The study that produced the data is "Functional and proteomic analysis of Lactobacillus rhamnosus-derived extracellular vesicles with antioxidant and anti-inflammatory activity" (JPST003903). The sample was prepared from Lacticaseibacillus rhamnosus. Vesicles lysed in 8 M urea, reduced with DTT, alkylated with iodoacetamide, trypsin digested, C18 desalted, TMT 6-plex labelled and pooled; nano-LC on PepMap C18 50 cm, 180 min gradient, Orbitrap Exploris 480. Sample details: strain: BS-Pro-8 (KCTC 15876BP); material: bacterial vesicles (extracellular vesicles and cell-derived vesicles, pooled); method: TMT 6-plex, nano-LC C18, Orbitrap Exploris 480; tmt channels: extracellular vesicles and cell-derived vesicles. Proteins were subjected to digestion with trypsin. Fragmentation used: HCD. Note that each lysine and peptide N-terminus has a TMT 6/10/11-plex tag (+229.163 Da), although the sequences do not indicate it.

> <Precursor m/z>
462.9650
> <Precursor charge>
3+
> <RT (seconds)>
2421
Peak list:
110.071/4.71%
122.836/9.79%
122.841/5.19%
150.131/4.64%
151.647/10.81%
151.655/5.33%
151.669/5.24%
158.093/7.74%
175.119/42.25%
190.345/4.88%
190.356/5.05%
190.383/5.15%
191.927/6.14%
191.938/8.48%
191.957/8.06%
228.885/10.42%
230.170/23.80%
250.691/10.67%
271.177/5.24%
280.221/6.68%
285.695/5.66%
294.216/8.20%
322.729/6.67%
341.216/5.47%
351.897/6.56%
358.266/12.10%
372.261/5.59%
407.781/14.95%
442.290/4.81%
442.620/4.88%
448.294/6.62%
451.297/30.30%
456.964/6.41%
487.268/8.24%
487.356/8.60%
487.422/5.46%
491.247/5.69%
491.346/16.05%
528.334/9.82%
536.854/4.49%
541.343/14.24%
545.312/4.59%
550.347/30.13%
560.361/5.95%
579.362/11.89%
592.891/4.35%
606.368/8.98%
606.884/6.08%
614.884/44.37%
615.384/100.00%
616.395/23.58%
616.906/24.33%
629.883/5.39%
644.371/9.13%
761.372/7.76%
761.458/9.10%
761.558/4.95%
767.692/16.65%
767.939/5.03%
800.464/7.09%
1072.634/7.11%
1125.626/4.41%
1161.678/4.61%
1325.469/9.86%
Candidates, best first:
* KGVASPTIR - 0.99
PTMs: only the fixed ones | Calculated monoisotopic mass: 1385.8760 Da | Share of listed intensity explained: 30% | Bonds covered: 7 of 8 | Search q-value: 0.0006 | Order taken from the database: P6-T7
Interpreted peaks:
| m/z | ion |
|---|---|
| 158.093 | y1-NH3 |
| 175.119 | y1 |
| 230.170 | cleaved tag |
| 271.177 | y2-NH3 |
| 294.216 | b1++ |
| 322.729 | b2++ |
| 372.261 | b3++ |
| 407.781 | b4++ |
| 442.290 | b5-H2O++ |
| 451.297 | b5++ |
| 456.964 | precursor-H2O+++ |
| 541.343 | b7-H2O++ |
| 550.347 | b7++ |
| 606.884 | b8++ |
| 644.371 | y6 |
| 800.464 | y8 |